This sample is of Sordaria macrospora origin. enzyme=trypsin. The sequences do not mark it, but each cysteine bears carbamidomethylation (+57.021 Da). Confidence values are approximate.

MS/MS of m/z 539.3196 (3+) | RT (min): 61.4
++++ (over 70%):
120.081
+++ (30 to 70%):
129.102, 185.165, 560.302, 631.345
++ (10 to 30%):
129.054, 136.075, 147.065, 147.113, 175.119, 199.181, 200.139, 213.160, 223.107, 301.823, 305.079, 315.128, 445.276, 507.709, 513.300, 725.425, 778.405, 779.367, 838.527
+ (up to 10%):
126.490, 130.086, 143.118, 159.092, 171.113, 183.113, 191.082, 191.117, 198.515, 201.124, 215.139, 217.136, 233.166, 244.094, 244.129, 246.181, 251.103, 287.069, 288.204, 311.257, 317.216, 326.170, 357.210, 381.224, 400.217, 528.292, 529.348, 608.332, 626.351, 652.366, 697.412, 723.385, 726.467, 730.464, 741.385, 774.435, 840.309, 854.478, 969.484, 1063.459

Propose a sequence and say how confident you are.
VLLKDVGLFADGAAVK
Reliability: very high, 99%

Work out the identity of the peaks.
| m/z | ion |
|---|---|
| 120.08 | imm. F |
| 129.10 | y1-H2O |
| 130.09 | y1-NH3 |
| 143.12 | internal GL-CO |
| 147.11 | y1 |
| 171.11 | internal GL |
| 185.17 | a2 |
| 213.16 | b2 |
| 244.09 | internal ADG |
| 244.13 | internal KD |
| 246.18 | y2 |
| 315.13 | internal ADGA |
| 317.22 | y3 |
| 357.21 | internal LKD |
| 400.22 | internal KDVG |
| 445.28 | y5 |
| 560.30 | y6 |
| 631.35 | y7 |
| 778.41 | y8 |
| 838.53 | b8 |

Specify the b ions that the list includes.
b2 and b8.